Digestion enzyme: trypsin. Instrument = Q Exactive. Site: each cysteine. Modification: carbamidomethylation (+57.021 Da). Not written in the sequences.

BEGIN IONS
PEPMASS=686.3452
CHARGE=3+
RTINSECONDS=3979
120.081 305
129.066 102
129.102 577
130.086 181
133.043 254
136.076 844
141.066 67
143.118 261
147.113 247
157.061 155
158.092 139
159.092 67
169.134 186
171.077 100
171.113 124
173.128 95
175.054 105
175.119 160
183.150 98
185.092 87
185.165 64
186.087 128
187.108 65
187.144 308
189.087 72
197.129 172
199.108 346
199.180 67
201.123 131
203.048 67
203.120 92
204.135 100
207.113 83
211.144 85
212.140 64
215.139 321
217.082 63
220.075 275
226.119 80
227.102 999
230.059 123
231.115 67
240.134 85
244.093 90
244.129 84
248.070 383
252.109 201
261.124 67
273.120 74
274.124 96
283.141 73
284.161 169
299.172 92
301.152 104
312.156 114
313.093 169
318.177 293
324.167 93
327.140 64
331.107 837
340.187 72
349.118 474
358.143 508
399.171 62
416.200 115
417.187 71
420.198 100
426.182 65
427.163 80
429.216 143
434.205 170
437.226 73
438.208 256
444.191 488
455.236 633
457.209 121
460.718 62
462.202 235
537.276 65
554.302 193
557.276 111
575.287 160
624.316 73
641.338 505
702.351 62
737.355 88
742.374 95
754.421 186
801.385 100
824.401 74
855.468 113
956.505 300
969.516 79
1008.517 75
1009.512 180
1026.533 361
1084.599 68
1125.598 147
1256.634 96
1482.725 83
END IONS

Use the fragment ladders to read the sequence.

With a charge of 3+, the precursor at m/z 686.3452 amounts to 2056.014 Da as a neutral molecule.

Here is the y series, read from the C-terminus and starting from water plus a proton (19.018):
y1 147.113: +128.095 = K
y2 204.135: +57.022 = G
y3 318.177: +114.042 = N
y4 455.236: +137.059 = H
y5 554.302: +99.066 = V
y6 641.338: +87.036 = S
y7 754.421: +113.083 = L/I
y8 855.468: +101.047 = T
y9 969.516: +114.048 = N
y10 1026.533: +57.017 = G
y11 1125.598: +99.065 = V
y12 1256.634: +131.036 = M
y14 1482.725: +226.091 = a gap consistent with E + P
From the final y ion to the whole peptide (MH+): 574.30 = an open gap

Reading from the N-terminal end, the b series starts at a proton (1.007):
b2 248.070: +247.063 = a gap consistent with C(+57.02) + S
b3 349.118: +101.048 = T
b4 462.202: +113.084 = L/I
b5 575.287: +113.085 = L/I
b7 801.385: +226.098 = a gap consistent with E + P

What the steps support is [247.063 Da]TLL[226.098 Da]MVGNTLSVHNGK; they leave the rest open. L stands for leucine or isoleucine, which have the same mass.

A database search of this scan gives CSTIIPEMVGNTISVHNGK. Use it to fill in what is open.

Gap 247.063 -> C(+57.02)S (247.063)
Gap 226.098 -> PE (226.095)
Whole peptide: calculated 2056.008 Da, measured 2056.014.

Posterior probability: 0.99
Peak annotations: 129.102: y1-H2O, 130.086: y1-NH3, 133.043: a1, 147.113: y1, 171.077: internal-ST-H2O, 173.128: internal-IS-CO, 183.150: internal-IP-CO, 187.108: y2-NH3, 187.144: internal-TI-CO, 189.087: internal-ST, 197.129: internal-TI-H2O, 199.108: internal-PE-CO, 201.123: internal-IS, 203.120: internal-MV-CO, 204.135: y2, 211.144: internal-IP, 215.139: internal-TI, 220.075: a2, 227.102: internal-PE, 230.059: b2-H2O, 231.115: internal-MV, 248.070: b2, 252.109: internal-HN, 273.120: internal-GNT, 301.152: y3-NH3, 318.177: y3, 324.167: internal-SVH, 331.107: b3-H2O, 340.187: internal-IPE, 349.118: b3, 358.143: internal-PEM, 434.205: a4, 437.226: y4-H2O, 438.208: y4-NH3, 444.191: b4-H2O, 455.236: y4, 457.209: internal-PEMV, 462.202: b4, 537.276: y5-NH3, 554.302: y5, 557.276: b5-H2O, 575.287: b5, 624.316: y6-NH3, 641.338: y6, 754.421: y7, 801.385: b7, 855.468: y8, 969.516: y9, 1008.517: y10-H2O, 1009.512: y10-NH3, 1026.533: y10, 1125.598: y11, 1256.634: y12, 1482.725: y14